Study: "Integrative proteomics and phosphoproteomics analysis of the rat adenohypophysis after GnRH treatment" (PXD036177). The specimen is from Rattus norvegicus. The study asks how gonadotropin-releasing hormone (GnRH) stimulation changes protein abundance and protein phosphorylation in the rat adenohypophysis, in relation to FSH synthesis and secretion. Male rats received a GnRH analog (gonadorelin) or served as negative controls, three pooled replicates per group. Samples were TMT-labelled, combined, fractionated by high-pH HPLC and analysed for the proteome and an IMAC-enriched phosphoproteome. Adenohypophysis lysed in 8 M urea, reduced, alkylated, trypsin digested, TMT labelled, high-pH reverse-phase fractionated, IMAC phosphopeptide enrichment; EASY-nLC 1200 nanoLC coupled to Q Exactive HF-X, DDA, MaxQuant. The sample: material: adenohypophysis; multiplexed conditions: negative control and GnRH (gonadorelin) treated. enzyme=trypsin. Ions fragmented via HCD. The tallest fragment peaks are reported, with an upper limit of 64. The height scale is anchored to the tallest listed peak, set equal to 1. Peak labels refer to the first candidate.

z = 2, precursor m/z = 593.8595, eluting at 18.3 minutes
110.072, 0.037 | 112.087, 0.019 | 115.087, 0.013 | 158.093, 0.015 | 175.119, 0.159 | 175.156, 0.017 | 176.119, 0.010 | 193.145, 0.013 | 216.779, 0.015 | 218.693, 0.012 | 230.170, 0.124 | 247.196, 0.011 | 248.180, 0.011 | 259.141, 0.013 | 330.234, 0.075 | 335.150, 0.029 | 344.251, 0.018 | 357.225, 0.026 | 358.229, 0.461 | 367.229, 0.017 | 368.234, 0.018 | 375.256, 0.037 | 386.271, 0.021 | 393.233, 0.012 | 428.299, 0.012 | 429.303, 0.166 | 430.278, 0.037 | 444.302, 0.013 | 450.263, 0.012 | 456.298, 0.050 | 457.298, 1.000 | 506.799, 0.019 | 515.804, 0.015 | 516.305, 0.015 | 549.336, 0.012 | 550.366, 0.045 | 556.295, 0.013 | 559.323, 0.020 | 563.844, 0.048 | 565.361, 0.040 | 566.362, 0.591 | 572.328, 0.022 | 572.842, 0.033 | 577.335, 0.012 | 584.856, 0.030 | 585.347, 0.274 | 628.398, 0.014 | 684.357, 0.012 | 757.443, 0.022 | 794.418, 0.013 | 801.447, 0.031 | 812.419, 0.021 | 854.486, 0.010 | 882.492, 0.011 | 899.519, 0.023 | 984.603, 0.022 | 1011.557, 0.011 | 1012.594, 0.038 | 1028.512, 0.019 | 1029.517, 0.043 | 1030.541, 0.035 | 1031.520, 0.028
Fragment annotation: y1 at 175.119; y4 at 430.278; y5 at 559.323; y7 at 801.447; b1 at 386.271; b3 at 628.398; b4 at 757.443; b6 at 899.519; b6^2 at 450.263; b7 at 1012.594; b7^2 at 506.799; y1-17 at 158.093; b6-17 at 882.492; a7 at 984.603; p-18^2 at 584.856; p-17^2 at 585.347; Imm-R-17 at 112.087; cleaved tag at 230.170
Rank 1: [TMT6plex]-RLEEAALR [0.98]
Calculated mass: 1185.7033 Da
Intensity explained: 22%
Cleavages seen: 5 of 7
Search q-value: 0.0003
From protein: PAT complex subunit CCDC47 (Ccdc47, Q5U2X6)
Residues: 455-462
Species: Rattus norvegicus